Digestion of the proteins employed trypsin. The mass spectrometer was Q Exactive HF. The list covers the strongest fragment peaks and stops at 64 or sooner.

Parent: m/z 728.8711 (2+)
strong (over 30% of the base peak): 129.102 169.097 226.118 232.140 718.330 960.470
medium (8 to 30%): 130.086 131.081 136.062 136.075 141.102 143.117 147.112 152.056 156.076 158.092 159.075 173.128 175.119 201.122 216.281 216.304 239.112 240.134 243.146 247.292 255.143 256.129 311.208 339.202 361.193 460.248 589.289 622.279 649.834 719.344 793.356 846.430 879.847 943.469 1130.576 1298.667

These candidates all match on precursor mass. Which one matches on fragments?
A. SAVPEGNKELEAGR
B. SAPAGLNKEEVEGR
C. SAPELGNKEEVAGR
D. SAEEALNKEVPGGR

B.

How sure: 99%
What each peak is:
- 131.08: a2
- 158.09: y1-NH3
- 159.08: b2
- 175.12: y1
- 226.12: PAG internal
- 232.14: y2
- 240.13: APA internal
- 256.13: b3
- 339.20: PAGL internal
- 460.25: y4
- 589.29: y5
- 649.83: y12++
- 718.33: y6
- 846.43: y7
- 960.47: y8
- 1130.58: y10
- 1298.67: y12